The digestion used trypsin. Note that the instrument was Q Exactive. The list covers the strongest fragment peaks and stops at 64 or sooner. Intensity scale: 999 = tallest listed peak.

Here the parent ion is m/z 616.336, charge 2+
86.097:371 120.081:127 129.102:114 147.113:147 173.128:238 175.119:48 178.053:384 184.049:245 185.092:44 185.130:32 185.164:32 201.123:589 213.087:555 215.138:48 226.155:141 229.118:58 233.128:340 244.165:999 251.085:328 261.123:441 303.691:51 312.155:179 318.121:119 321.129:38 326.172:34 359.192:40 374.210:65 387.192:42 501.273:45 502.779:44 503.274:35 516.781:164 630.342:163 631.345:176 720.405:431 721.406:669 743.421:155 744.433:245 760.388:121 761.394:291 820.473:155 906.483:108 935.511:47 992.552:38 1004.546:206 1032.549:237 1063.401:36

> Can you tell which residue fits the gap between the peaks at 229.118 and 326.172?
The gap comes to 97.054. The residue that fits is proline (P), residue mass 97.053.

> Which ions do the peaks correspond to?
147.113 [y1], 244.165 [y2], 359.192 [y3], 630.342 [y6], 743.421 [y7], 906.483 [y8], 229.118 [b2], 326.172 [b3], 760.388 [b7], 129.102 [y1-H2O], 226.155 [y2-H2O], 201.123 [a2], 374.210 [LPY internal], 86.097 [immonium L/I]

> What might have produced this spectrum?
* DLPYIGTLDPK (0.90)

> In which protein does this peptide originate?
Hypoxanthine phosphoribosyltransferase (RAM_44910, A0A9R0P715), residues 169 to 179.

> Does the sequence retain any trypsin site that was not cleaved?
None were missed.